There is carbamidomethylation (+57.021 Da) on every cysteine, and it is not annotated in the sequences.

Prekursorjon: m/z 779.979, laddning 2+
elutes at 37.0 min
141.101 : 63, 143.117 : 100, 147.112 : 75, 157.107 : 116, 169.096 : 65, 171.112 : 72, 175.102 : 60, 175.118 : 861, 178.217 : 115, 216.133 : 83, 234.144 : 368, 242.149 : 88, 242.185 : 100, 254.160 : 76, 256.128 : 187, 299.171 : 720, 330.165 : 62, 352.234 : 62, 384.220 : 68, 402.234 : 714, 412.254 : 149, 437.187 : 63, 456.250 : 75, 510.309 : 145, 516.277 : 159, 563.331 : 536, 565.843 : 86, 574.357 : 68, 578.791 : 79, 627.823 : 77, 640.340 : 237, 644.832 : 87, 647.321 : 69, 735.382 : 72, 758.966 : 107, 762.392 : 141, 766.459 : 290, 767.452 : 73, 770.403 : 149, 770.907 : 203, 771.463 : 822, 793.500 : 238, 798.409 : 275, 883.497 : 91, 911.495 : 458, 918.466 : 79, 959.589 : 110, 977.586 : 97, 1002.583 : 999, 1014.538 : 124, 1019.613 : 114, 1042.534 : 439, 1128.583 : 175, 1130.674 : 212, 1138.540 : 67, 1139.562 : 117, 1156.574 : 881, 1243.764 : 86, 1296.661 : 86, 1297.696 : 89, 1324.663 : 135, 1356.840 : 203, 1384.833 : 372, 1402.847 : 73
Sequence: AVQLKPRPPQGLVR
P(correct): 0.90
Mods: none
Monoisotopic mass: 1557.9467 Da
Bonds covered: 6 of 13
Neutral mass: 1557.943 Da
Residues the ladder does not order: A1-V2, P6-R7, P8-V13
Assignments: 143.117 a2+, 157.107 y1-H2O+, 171.112 b2+, 175.118 y1+, 242.149 QL internal, 242.185 LK internal, 254.160 PR internal, 299.171 b3+, 412.254 b4+, 510.309 y9++, 565.843 y10-NH3++, 574.357 y10++, 766.459 y7+, 771.463 prec-NH3++, 793.500 b7+, 1002.583 y9-NH3+, 1019.613 y9+, 1130.674 y10-NH3+, 1243.764 y11-NH3+, 1356.840 a13+, 1384.833 b13+

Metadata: Sample: Homo sapiens. Sample details: material: retinal pigment epithelium, organelle-enriched fraction; clinical group: early AMD (Minnesota Grading System stage 2). The proteins underwent trypsin digestion. What were the spectra measured on? Orbitrap Fusion Lumos.